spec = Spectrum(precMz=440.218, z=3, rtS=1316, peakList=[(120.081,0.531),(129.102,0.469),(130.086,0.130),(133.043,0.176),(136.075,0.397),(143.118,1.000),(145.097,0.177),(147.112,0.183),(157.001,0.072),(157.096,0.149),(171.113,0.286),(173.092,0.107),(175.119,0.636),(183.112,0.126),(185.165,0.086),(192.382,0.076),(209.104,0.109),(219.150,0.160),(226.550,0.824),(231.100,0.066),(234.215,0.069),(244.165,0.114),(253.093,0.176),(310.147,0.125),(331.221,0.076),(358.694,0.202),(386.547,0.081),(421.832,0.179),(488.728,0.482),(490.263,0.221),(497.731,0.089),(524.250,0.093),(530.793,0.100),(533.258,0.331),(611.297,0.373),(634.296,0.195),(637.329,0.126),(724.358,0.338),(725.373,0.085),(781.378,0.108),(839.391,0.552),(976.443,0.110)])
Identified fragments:
175.12,y_1+
490.26,y_4+
637.33,y_5+
724.36,y_6+
839.39,y_7+
976.44,y_8+
488.73,y_8++
524.25,y_9++
171.11,b_2+
143.12,a_2+
244.17,a_3+
145.10,internal TA-CO
173.09,internal TA
209.10,internal AH
253.09,internal HD
120.08,immonium F
Candidates, best first:
  AVTAHDSFSVER: 99%
PTMs: none
Intensity explained: 51%
Backbone bonds with an ion: 8 of 11
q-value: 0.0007
Order taken from the database: A1-V2, S9-E11

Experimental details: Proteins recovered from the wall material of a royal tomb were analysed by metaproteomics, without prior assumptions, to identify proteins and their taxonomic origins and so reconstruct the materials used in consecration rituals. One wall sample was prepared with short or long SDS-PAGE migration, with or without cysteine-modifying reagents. Sample conditions: material: tomb wall material. enzyme=trypsin. The peptide ions were fragmented by HCD; the mass spectrometer was Orbitrap Exploris 480.